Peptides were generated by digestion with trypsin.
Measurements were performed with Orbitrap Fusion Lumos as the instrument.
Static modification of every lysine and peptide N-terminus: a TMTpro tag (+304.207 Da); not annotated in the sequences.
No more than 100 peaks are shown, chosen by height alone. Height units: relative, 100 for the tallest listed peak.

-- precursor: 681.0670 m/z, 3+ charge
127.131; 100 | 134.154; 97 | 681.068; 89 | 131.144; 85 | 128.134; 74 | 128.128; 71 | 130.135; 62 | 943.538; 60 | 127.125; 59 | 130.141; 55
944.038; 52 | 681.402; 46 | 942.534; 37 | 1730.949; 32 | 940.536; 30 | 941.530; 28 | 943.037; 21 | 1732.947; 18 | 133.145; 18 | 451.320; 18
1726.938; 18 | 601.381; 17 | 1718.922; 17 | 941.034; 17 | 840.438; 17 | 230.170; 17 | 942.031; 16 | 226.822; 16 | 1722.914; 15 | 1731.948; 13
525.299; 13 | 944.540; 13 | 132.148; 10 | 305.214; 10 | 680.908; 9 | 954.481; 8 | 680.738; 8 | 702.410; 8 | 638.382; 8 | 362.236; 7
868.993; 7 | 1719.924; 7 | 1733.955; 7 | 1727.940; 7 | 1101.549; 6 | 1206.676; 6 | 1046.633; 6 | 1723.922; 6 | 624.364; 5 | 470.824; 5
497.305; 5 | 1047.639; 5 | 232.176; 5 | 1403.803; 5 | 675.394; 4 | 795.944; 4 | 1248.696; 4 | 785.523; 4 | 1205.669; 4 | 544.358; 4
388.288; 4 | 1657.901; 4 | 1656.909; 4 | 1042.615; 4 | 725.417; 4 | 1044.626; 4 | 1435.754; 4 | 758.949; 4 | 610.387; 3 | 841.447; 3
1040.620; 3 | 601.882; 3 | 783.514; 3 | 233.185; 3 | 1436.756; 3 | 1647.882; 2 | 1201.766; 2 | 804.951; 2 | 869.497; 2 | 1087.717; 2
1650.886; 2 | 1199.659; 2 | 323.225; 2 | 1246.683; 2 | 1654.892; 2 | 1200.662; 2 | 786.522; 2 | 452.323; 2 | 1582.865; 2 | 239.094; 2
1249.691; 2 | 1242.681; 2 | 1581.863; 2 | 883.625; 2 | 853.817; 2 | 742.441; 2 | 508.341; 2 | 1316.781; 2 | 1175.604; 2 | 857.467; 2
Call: GYISDNFGKK (confidence 0.99)
Mods: only the fixed ones | Elemental formula: C75[13C]21H152N16[15N]6O25 | Precursor error: -1.7 ppm | Intensity explained: 61% | Backbone bonds with an ion: 9 of 9 | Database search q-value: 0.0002 | Neutral mass: 2040.179 Da | Order not fixed by the main ion series: none
Matched peaks: reporter 127.125; reporter 127.131; reporter 128.128; reporter 128.134; reporter 130.135; reporter 130.141; reporter 131.144; reporter 132.148; reporter 133.145; reporter 134.154; tag ion 305.214; b1 362.236; y1 451.320; y1 iso1 452.323; y3++ 470.824; a2 497.305; b2 525.299; y4++ 544.358; y5++ 601.381; y5++ iso1 601.882; a3 610.387; b3 638.382; precursor-NH3+++ 675.394; precursor+++ 681.068; precursor+++ iso1 681.402; y7++ 702.410; b4 725.417; y8++ 758.949; b9++ 795.944; b5 840.438; b5 iso1 841.447; y2 883.625; b6 954.481; y4 1087.717; b7 1101.549; y5 1201.766; y6 1316.781; y7 1403.803